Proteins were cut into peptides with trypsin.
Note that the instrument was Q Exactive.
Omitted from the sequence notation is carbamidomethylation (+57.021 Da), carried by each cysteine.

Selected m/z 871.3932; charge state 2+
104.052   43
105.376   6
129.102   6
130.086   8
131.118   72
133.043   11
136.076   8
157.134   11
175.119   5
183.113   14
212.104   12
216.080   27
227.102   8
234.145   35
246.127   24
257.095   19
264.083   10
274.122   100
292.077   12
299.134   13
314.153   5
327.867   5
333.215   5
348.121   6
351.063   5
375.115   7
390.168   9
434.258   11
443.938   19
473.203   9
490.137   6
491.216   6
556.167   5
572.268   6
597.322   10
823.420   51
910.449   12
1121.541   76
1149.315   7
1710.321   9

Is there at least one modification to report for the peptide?
Negative.

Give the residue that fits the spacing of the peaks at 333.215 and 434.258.
Observed 101.043, residue mass 101.048, matched to threonine (T).

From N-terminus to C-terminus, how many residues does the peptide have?
Its length is 15 residues.

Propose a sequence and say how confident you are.
LCMTDPNSPEYTVSK (0.99)

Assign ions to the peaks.
274.122 b2, 1121.541 y10, 823.420 y7, 104.052 M immonium, 234.145 y2, 246.127 a2, 299.134 internal-PNS, 910.449 y8, 292.077 internal-CM, 212.104 internal-PN, 434.258 y4, 133.043 C(cam) immonium, 264.083 internal-CM-28, 597.322 y5, 390.168 internal-PEY, 136.076 Y immonium, 227.102 internal-PE, 130.086 y1-17, 348.121 internal-MTD, 129.102 y1-18, 491.216 internal-PEYT, 333.215 y3

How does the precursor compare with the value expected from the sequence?
Calc. m/z 871.3922, error +1.1 ppm.

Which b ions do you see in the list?
b2.

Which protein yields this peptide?
Lon protease (lon, A0A0B7GSF2, Treponema phagedenis), residues 334 to 348.

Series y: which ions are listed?
y2, y3, y4, y5, y7, y8 and y10.